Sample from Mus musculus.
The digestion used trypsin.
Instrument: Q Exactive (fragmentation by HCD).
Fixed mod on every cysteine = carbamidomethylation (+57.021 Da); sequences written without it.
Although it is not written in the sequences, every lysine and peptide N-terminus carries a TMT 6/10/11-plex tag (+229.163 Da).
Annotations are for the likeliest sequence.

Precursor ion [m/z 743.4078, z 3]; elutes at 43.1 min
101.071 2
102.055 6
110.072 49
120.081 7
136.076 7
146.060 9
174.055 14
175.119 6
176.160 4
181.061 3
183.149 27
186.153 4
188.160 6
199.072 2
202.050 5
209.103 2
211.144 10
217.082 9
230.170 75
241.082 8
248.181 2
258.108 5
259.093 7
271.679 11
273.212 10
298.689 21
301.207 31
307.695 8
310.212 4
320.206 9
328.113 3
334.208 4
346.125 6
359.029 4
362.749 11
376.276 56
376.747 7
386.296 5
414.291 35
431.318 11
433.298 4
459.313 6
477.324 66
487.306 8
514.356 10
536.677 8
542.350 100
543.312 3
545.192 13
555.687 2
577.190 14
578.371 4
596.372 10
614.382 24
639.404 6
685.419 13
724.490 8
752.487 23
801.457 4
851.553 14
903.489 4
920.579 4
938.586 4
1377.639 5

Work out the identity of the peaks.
{"376.276": "y1", "477.324": "y2", "614.382": "y3", "307.695": "y3++", "685.419": "y4", "903.489": "y5", "1377.639": "y9", "301.207": "b1", "414.291": "b2", "542.350": "b3", "639.404": "b4", "752.487": "b5", "851.553": "b6", "938.586": "b7", "459.313": "y2-H2O", "596.372": "y3-H2O", "298.689": "y3-H2O++", "334.208": "y4-H2O++", "920.579": "b7-H2O", "273.212": "a1", "386.296": "a2", "514.356": "a3", "724.490": "a5", "183.149": "PI-CO internal", "199.072": "SE-H2O internal", "209.103": "AH internal", "211.144": "PI internal", "217.082": "SE internal", "241.082": "EE-H2O internal", "259.093": "EE internal", "310.212": "PIV internal", "328.113": "SEE-H2O internal", "346.125": "SEE internal", "101.071": "imm(Q)", "102.055": "imm(E)", "110.072": "imm(H)", "230.170": "intact tag"}

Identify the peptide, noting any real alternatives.
ALQPIVSEEEW(+31.99)AHTK (fairly high, 90%)

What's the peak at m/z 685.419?
The peak at m/z 685.419 is assigned to y4, which represents the last 4 residues (AHTK), charge 1+.